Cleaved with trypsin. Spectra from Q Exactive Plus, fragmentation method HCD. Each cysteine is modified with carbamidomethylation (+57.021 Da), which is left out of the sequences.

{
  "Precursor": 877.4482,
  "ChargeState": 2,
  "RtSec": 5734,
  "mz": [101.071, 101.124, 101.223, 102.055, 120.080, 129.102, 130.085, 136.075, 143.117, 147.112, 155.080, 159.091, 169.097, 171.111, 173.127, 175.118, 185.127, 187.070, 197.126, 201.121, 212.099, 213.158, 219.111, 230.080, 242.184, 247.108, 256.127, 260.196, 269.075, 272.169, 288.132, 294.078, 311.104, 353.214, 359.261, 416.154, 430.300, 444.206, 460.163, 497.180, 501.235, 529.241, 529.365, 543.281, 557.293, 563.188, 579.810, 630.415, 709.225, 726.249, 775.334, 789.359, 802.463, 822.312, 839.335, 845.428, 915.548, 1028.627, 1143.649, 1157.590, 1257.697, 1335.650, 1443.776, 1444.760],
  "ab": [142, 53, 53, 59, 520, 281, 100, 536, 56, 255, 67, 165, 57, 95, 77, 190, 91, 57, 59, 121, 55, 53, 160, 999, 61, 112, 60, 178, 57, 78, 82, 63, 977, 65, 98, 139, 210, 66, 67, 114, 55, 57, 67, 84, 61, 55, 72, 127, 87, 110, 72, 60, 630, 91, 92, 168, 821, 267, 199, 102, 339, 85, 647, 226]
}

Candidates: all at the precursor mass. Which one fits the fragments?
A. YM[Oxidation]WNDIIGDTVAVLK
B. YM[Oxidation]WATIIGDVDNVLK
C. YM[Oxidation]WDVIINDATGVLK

Candidate A: YM[Oxidation]WNDIIGDTVAVLK.

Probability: 99%
Ion assignments:
mz,ion
311.104,b2
915.548,y9
1443.776,y13
802.463,y8
136.075,Imm-Y
1257.697,y12
129.102,y1-H2O
1028.627,y10
147.112,y1
430.300,y4
1143.649,y11
260.196,y2
159.091,Imm-W
416.154,internal WND
630.415,y6
201.121,internal TV
497.180,b3
247.108,b2-CH4SO
726.249,b5
130.085,y1-NH3
359.261,y3
171.111,internal IG
839.335,b6
822.312,b6-NH3
709.225,b5-NH3
173.127,internal TV-CO
775.334,b6-CH4SO
529.365,y5
242.184,y2-H2O
529.241,internal WNDI
143.117,internal IG-CO
563.188,internal M[Oxidation]WND
213.158,internal VL